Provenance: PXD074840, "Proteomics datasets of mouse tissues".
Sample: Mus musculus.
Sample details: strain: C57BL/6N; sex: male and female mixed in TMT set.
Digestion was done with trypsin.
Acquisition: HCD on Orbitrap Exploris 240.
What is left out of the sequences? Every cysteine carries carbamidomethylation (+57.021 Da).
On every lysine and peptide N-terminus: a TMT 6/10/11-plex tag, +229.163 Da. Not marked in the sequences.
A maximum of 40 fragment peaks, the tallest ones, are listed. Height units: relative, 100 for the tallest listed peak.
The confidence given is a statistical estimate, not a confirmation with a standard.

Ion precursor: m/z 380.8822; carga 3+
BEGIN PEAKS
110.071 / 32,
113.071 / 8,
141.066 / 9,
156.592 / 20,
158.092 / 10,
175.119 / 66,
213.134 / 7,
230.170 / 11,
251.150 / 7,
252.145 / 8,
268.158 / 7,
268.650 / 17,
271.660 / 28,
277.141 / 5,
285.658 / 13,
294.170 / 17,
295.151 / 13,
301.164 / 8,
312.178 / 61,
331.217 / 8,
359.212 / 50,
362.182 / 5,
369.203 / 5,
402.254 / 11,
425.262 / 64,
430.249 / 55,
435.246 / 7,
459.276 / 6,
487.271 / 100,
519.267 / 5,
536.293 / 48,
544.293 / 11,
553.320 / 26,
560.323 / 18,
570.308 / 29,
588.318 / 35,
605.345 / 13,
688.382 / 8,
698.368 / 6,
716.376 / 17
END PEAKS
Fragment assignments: 175.119 (y1) | 312.178 (y2) | 156.592 (y2^2+) | 425.262 (y3) | 213.134 (y3^2+) | 553.320 (y4) | 359.212 (b1) | 430.249 (b2) | 487.271 (b3) | 588.318 (b4) | 716.376 (b5) | 158.092 (y1-NH3) | 295.151 (y2-NH3) | 536.293 (y4-NH3) | 268.650 (y4-NH3^2+) | 570.308 (b4-H2O) | 698.368 (b5-H2O) | 331.217 (a1) | 402.254 (a2) | 459.276 (a3) | 560.323 (a4) | 688.382 (a5) | 251.150 (internal LH) | 110.071 (H immonium) | 230.170 (intact tag)
Call: EAGTQLHR
Conf.: 99%
Chemical formula: C45[13C]4H82N15[15N]O15
Calculated monoisotopic mass: 1139.6250 Da
Share of listed intensity explained: 83%
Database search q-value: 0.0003
Protein match: Peroxisomal sarcosine oxidase (Pipox, Q9D826)
Residues: 81-88
Species: Mus musculus
Measured neutral mass: 1139.625 Da